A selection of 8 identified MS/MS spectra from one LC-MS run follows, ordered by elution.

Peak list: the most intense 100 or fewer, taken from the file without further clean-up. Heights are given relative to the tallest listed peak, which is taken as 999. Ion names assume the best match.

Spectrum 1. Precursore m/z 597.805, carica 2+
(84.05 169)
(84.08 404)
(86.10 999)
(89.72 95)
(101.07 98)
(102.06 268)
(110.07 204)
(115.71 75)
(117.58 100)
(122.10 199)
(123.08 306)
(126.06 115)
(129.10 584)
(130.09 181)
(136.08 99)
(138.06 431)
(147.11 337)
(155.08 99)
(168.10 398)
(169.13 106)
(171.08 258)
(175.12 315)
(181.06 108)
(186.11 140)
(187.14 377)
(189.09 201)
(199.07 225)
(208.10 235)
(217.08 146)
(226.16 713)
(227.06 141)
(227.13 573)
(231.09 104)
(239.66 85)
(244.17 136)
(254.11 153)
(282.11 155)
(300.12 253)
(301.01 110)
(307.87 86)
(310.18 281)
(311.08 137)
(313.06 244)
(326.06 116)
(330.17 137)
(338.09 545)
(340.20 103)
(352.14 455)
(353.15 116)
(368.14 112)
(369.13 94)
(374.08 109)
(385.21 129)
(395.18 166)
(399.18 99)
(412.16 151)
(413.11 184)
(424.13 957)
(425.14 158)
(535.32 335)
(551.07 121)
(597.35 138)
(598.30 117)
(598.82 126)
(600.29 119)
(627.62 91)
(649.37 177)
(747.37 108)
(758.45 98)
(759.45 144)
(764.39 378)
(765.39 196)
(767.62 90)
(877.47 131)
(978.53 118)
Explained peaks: 147.11 [y1]; 310.18 [y2]; 535.32 [y4]; 649.37 [y5]; 764.39 [y6]; 877.47 [y7]; 978.53 [y8]; 217.08 [b2]; 129.10 [y1-H2O]; 130.09 [y1-NH3]; 747.37 [y6-NH3]; 199.07 [b2-H2O]; 300.12 [b3-H2O]; 102.06 [a1]; 189.09 [a2]; 330.17 [int. TID]; 340.20 [int. NPK]; 84.05 [E-H2O immonium]; 84.08 [K-NH3 immonium]; 86.10 [L/I immonium]; 136.08 [Y immonium]; 765.39 [y6 isotope]
Peptide: ESTIDNPKYK (99%)
Calculated mass: 1193.5928 Da
Protein: Plastocyanin-like domain-containing protein (NITMOv2_3660, A0A0K2GHG0)
Position in protein: 645-654
Observed mass: 1193.595 Da

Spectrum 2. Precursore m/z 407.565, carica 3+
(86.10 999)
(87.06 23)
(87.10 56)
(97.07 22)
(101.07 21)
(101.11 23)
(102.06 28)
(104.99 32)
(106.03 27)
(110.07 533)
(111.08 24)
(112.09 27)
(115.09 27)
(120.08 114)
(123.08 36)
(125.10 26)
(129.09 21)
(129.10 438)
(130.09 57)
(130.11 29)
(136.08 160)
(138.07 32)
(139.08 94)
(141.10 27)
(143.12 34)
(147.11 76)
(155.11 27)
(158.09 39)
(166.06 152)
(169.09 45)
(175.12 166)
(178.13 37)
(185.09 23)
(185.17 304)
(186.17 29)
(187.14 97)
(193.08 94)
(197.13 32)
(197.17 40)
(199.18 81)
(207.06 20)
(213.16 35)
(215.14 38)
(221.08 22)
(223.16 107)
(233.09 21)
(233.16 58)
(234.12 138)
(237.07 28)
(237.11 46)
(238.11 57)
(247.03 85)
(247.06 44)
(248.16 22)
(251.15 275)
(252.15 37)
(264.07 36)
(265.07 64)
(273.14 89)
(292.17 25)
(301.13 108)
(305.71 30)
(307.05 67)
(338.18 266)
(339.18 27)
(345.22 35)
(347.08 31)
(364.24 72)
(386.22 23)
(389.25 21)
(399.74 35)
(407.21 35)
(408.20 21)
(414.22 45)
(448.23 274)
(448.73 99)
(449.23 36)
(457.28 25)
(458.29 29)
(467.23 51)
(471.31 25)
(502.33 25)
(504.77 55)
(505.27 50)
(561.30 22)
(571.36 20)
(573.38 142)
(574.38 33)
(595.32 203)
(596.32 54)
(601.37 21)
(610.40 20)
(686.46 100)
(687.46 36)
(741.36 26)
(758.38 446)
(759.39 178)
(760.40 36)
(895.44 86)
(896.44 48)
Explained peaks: 175.12 [y1]; 338.18 [y2]; 467.23 [y3]; 595.32 [y4]; 758.38 [y5]; 895.44 [y6]; 448.23 [y6++]; 504.77 [y7++]; 561.30 [y8++]; 213.16 [b2]; 158.09 [y1-NH3]; 741.36 [y5-NH3]; 185.17 [a2]; 223.16 [int. LH-CO]; 251.15 [int. LH]; 273.14 [int. HY-CO]; 292.17 [int. YK]; 301.13 [int. HY]; 364.24 [int. ILH]; 414.22 [int. LHY]; 86.10 [L/I immonium]; 101.11 [K immonium]; 102.06 [E immonium]; 110.07 [H immonium]; 112.09 [R-NH3 immonium]; 136.08 [Y immonium]; 87.10 [L/I immonium isotope]; 186.17 [a2 isotope]; 252.15 [int. LH isotope]; 339.18 [y2 isotope]; 448.73 [y6++ isotope]; 449.23 [y6++ 2nd isotope]; 505.27 [y7++ isotope]; 596.32 [y4 isotope]; 759.39 [y5 isotope]; 760.40 [y5 2nd isotope]; 896.44 [y6 isotope]
Peptide: VILHYKEYR (99%)
Calculated mass: 1219.6713 Da
Protein: 6-phosphogluconate dehydrogenase (NITMOv2_4818, A0A0K2GJS0)
Position in protein: 90-98
Observed mass: 1219.673 Da

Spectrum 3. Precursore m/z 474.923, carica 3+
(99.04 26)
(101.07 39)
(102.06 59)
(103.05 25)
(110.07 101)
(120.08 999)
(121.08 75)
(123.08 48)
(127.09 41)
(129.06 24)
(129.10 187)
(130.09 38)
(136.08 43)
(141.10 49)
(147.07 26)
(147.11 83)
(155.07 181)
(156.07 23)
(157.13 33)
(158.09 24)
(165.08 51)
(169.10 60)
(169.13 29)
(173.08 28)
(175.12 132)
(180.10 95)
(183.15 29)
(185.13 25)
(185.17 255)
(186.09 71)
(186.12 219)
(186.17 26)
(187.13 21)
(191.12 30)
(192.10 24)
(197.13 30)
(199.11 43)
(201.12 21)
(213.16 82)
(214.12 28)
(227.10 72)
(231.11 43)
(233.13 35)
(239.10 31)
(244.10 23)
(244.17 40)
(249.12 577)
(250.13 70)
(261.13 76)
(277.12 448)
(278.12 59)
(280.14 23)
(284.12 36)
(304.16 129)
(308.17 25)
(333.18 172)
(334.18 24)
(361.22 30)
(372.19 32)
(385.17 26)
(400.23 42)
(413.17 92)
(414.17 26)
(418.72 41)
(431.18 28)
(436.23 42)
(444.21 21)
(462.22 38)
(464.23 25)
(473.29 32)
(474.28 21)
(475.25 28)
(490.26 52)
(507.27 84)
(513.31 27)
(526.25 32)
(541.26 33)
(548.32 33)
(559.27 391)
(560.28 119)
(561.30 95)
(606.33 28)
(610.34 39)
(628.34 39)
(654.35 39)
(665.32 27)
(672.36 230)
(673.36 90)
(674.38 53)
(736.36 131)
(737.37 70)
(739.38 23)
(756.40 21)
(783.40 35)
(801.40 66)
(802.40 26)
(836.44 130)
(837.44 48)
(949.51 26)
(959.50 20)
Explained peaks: 175.12 [y1]; 473.29 [y4]; 610.34 [y5]; 739.38 [y6]; 836.44 [y7]; 418.72 [y7++]; 949.51 [y8]; 214.12 [b2]; 158.09 [y1-NH3]; 186.12 [a2]; 101.07 [Q immonium]; 102.06 [E immonium]; 110.07 [H immonium]; 187.13 [a2 isotope]; 837.44 [y7 isotope]
Peptide: NVLM[Oxidation]LPEHAVQR (90%)
Calculated mass: 1421.7449 Da
Protein: Putative Heavy metal efflux system, membrane fusion protein (NITMOv2_2615, A0A0K2GDK0)
Position in protein: 371-382
Observed mass: 1421.747 Da

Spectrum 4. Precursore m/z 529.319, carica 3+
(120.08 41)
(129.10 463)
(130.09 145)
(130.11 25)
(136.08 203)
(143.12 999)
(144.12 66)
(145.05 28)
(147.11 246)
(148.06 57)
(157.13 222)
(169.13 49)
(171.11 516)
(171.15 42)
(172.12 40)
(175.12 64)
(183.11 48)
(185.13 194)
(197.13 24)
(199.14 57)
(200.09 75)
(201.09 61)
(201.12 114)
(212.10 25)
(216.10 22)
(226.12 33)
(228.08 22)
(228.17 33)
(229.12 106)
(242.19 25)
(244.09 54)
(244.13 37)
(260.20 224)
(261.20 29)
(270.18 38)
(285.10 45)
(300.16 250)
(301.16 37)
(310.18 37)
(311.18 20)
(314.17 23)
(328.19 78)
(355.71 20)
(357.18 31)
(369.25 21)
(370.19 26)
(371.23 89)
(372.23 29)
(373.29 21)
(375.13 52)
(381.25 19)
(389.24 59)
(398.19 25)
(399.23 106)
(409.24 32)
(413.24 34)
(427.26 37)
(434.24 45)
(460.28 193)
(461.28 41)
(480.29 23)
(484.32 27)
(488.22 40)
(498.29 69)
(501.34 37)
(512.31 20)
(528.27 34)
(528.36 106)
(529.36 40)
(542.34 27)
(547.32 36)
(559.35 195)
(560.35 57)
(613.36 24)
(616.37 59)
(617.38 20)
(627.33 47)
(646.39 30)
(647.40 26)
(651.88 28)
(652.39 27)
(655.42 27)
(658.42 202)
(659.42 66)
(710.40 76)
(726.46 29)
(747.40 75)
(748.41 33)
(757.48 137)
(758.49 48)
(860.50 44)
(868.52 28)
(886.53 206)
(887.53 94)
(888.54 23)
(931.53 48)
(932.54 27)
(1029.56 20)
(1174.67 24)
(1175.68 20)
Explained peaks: 147.11 [y1]; 260.20 [y2]; 373.29 [y3]; 501.34 [y4]; 616.37 [y5]; 747.40 [y6]; 860.50 [y7]; 931.53 [y8]; 1174.67 [y10]; 651.88 [y11++]; 185.13 [b2]; 655.42 [b6]; 726.46 [b7]; 129.10 [y1-H2O]; 130.09 [y1-NH3]; 242.19 [y2-H2O]; 484.32 [y4-NH3]; 157.13 [a2]; 357.18 [int. DQI]; 375.13 [int. MDQ]; 488.22 [int. LMDQ]; 130.11 [y1-H2O isotope]; 261.20 [y2 isotope]; 652.39 [y11++ isotope]; 748.41 [y6 isotope]; 932.54 [y8 isotope]
Peptide: LAVKDKALMDQIIK (99%)
Calculated mass: 1584.9273 Da
Protein: Uncharacterized protein (NITMOv2_4476, A0A0K2GIT2)
Position in protein: 132-145
Observed mass: 1584.935 Da

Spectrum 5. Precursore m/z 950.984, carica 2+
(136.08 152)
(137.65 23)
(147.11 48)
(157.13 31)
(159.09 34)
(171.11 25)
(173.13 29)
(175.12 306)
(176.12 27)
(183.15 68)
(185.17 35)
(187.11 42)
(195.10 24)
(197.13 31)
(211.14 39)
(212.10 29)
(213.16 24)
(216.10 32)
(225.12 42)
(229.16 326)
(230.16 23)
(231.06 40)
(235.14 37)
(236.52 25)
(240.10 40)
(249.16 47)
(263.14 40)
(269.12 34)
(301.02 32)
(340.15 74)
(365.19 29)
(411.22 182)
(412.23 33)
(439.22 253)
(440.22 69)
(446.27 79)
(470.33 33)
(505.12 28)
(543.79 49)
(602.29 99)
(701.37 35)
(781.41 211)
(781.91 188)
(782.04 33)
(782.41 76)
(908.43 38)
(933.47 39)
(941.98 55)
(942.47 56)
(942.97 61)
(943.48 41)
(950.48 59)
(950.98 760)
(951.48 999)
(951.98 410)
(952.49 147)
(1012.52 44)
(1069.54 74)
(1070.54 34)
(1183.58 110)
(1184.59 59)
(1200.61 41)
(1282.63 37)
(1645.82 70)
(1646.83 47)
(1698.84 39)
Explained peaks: 175.12 [y1]; 446.27 [y4]; 543.79 [y11++]; 1200.61 [y12]; 781.41 [y15++]; 225.12 [b2]; 340.15 [b3]; 439.22 [b4]; 602.29 [b5]; 1012.52 [y10-NH3]; 1069.54 [y11-NH3]; 1183.58 [y12-NH3]; 197.13 [a2]; 411.22 [a4]; 941.98 [precursor-H2O++]; 950.98 [precursor++]; 212.10 [int. GPG]; 235.14 [int. VY-CO]; 263.14 [int. VY]; 269.12 [int. NGP]; 136.08 [Y immonium]; 176.12 [y1 isotope]; 412.23 [a4 isotope]; 440.22 [b4 isotope]; 781.91 [y15++ isotope]; 782.41 [y15++ 2nd isotope]; 942.47 [precursor-H2O++ isotope]; 942.97 [precursor-H2O++ 2nd isotope]; 943.48 [precursor-H2O++ 3rd isotope]; 951.48 [precursor++ isotope]; 951.98 [precursor++ 2nd isotope]; 952.49 [precursor++ 3rd isotope]; 1070.54 [y11-NH3 isotope]; 1184.59 [y12-NH3 isotope]
Peptide: [Gln->pyro-Glu]-QIDVYVNGPGSGRESAIR (90%)
Calculated mass: 1899.9439 Da
Protein: Small ribosomal subunit protein uS11 (rpsK, A0A0K2G9W5)
Position in protein: 79-96
Observed mass: 1899.953 Da

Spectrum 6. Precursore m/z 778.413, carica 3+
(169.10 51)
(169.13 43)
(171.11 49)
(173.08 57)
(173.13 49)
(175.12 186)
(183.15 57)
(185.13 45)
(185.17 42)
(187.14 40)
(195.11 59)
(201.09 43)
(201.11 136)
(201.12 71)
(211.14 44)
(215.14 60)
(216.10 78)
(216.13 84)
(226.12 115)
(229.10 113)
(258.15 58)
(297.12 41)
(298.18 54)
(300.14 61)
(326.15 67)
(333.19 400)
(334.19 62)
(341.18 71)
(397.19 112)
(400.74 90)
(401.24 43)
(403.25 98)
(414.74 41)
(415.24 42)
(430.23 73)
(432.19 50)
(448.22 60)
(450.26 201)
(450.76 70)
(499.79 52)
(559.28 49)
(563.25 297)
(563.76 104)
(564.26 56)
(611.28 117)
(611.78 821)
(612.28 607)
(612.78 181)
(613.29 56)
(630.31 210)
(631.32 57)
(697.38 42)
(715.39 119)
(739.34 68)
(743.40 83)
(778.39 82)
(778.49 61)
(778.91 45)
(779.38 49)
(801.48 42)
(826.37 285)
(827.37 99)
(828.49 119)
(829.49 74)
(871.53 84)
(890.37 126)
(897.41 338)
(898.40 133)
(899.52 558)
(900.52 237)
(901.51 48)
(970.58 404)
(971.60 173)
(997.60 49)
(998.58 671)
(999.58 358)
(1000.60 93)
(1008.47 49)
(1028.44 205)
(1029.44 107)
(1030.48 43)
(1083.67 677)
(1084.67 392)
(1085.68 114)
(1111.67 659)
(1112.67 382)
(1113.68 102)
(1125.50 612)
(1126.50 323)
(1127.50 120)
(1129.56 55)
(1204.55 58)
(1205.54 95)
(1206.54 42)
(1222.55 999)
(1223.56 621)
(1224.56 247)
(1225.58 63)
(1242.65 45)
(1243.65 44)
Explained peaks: 175.12 [y1]; 333.19 [y3]; 448.22 [y4]; 611.28 [y5]; 739.34 [y6]; 826.37 [y7]; 897.41 [y8]; 1028.44 [y9]; 1125.50 [y10]; 563.25 [y10++]; 1222.55 [y11]; 611.78 [y11++]; 403.25 [b3]; 715.39 [b6]; 414.74 [b7++]; 899.52 [b8]; 450.26 [b8++]; 998.58 [b9]; 499.79 [b9++]; 1111.67 [b10]; 216.10 [y4-NH3++]; 1204.55 [y11-H2O]; 1205.54 [y11-NH3]; 697.38 [b6-H2O]; 970.58 [a9]; 1083.67 [a10]; 171.11 [int. AV]; 173.13 [int. SI-CO]; 183.15 [int. LP-CO]; 185.13 [int. IA]; 195.11 [int. PP]; 201.11 [int. PM-CO]; 201.12 [int. SI]; 211.14 [int. LP]; 226.12 [int. PQ]; 229.10 [int. PM]; 300.14 [int. PMA]; 326.15 [int. PPM]; 397.19 [int. PPMA]; 612.28 [int. PPMASQ]; 334.19 [y3 isotope]; 415.24 [b7++ isotope]; 450.76 [b8++ isotope]; 563.76 [y10++ isotope]; 564.26 [y10++ 2nd isotope]; 613.29 [int. PPMASQ isotope]; 827.37 [y7 isotope]; 898.40 [y8 isotope]; 900.52 [b8 isotope]; 971.60 [a9 isotope]; 999.58 [b9 isotope]; 1000.60 [b9 2nd isotope]; 1029.44 [y9 isotope]; 1084.67 [a10 isotope]; 1085.68 [a10 2nd isotope]; 1112.67 [b10 isotope]; 1113.68 [b10 2nd isotope]; 1126.50 [y10 isotope]; 1127.50 [y10 2nd isotope]; 1206.54 [y11-NH3 isotope]; 1223.56 [y11 isotope]; 1224.56 [y11 2nd isotope]
Peptide: VFRPQSIAVLPPMASQYDSAR (99%)
Calculated mass: 2332.1998 Da
Protein: Lipoprotein (NITMOv2_2289, A0A0K2GCM1)
Position in protein: 37-57
Observed mass: 2332.217 Da

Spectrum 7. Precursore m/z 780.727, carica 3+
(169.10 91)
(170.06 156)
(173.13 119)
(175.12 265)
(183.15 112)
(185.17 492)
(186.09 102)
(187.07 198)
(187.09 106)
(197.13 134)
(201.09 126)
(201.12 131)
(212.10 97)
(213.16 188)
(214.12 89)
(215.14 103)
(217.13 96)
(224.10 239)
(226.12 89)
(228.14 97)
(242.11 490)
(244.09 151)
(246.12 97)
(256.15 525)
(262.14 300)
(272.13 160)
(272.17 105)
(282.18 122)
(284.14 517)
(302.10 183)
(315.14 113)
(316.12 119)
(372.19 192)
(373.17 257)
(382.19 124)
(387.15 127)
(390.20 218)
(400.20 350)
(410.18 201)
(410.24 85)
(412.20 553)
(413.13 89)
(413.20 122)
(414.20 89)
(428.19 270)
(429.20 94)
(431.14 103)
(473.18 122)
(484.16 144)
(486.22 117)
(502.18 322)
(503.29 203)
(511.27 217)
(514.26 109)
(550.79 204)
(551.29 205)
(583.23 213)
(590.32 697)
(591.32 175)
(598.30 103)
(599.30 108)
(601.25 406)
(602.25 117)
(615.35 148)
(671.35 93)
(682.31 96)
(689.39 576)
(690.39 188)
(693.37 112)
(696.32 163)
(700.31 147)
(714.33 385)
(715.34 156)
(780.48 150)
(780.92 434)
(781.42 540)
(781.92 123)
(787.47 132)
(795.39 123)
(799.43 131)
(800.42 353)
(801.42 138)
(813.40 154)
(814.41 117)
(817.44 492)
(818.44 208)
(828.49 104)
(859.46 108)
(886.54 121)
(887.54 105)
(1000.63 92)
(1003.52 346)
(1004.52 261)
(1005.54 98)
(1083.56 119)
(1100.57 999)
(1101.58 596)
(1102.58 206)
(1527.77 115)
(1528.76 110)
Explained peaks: 262.14 [y2]; 390.20 [y3]; 503.29 [y4]; 590.32 [y5]; 689.39 [y6]; 817.44 [y7]; 1003.52 [y8]; 1100.57 [y9]; 550.79 [y9++]; 1527.77 [y13]; 213.16 [b2]; 372.19 [y3-H2O]; 373.17 [y3-NH3]; 187.09 [y3-NH3++]; 799.43 [y7-H2O]; 800.42 [y7-NH3]; 1083.56 [y9-NH3]; 696.32 [b7-NH3]; 795.39 [b8-NH3]; 185.17 [a2]; 224.10 [int. PGS-H2O]; 242.11 [int. PGS]; 316.12 [int. GEE]; 387.15 [int. GEEA]; 412.20 [int. PWQ]; 428.19 [int. PGSW]; 429.20 [int. EEAV]; 511.27 [int. PWQV]; 598.30 [int. PWQVS]; 551.29 [y9++ isotope]; 591.32 [y5 isotope]; 599.30 [int. PWQVS isotope]; 690.39 [y6 isotope]; 801.42 [y7-NH3 isotope]; 1004.52 [y8 isotope]; 1101.58 [y9 isotope]; 1102.58 [y9 2nd isotope]
Peptide: IVNGEEAVPGSWPWQVSLQDK with an M+1 precursor (90%)
Calculated mass: 2338.1594 Da
Observed mass: 2339.159 Da (M+1 peak)

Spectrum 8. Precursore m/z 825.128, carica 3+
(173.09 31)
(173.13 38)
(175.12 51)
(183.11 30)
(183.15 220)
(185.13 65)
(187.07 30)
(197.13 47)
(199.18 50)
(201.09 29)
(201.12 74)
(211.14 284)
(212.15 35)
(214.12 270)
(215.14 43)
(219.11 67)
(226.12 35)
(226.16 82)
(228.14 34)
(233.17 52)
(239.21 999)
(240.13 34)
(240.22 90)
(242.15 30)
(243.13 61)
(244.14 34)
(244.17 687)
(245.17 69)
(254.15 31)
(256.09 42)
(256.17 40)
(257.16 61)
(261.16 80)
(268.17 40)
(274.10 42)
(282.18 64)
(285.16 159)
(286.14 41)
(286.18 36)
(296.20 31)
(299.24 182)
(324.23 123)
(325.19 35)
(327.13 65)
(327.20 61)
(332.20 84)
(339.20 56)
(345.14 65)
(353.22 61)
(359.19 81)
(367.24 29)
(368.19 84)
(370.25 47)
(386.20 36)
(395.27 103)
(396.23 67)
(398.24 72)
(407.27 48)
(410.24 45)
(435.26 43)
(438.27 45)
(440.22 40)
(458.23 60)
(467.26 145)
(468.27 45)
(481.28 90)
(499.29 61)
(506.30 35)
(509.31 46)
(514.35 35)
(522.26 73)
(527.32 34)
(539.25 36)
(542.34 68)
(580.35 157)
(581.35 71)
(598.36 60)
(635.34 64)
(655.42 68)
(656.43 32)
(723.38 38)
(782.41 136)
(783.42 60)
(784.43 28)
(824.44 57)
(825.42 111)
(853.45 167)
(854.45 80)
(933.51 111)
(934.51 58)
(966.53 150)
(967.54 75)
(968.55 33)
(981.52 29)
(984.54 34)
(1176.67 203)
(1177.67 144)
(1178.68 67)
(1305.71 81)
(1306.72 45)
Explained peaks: 244.17 [y2]; 359.19 [y3]; 522.26 [y4]; 635.34 [y5]; 782.41 [y6]; 853.45 [y7]; 966.53 [y8]; 1176.67 [y10]; 1305.71 [y11]; 214.12 [b3]; 285.16 [b4]; 398.24 [b5]; 499.29 [b6]; 598.36 [b7]; 984.54 [b11]; 226.16 [y2-H2O]; 481.28 [b6-H2O]; 580.35 [b7-H2O]; 257.16 [a4]; 370.25 [a5]; 256.09 [int. GDT-H2O]; 256.17 [int. AAL]; 268.17 [int. ALT-H2O]; 274.10 [int. GDT]; 286.14 [int. IGD]; 286.18 [int. ALT]; 324.23 [int. PLI]; 327.20 [int. AAAL]; 332.20 [int. IAF]; 345.14 [int. GDTA]; 395.27 [int. PLIA]; 539.25 [int. FLYD]; 542.34 [int. PLIAF]; 655.42 [int. PLIAFL]; 245.17 [y2 isotope]; 581.35 [b7-H2O isotope]; 656.43 [int. PLIAFL isotope]; 783.42 [y6 isotope]; 854.45 [y7 isotope]; 967.54 [y8 isotope]; 1177.67 [y10 isotope]; 1178.68 [y10 2nd isotope]; 1306.72 [y11 isotope]
Peptide: AAAALTVIGDTAIEPLIAFLYDPK (99%)
Calculated mass: 2472.3516 Da
Protein: HEAT repeat domain-containing protein (NITMOv2_4500, A0A0K2GJ22)
Position in protein: 354-377
Observed mass: 2472.362 Da

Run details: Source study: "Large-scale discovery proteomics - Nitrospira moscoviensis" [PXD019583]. Sampled organism(s): Nitrospira moscoviensis. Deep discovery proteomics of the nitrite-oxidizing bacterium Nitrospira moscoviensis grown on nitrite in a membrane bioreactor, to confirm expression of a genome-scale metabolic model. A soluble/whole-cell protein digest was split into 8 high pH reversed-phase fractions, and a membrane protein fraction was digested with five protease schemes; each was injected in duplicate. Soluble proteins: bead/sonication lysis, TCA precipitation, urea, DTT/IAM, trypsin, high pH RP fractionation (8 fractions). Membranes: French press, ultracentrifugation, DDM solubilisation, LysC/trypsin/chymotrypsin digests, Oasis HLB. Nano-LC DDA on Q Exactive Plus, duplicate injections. Recorded for this sample: strain: M-1; genome: NZ_CP011801.1; material: cells; medium: NOB mineral salts medium with nitrite; setting: membrane bioreactor, steady state; extract: membrane protein fraction (DDM solubilised). enzyme=trypsin.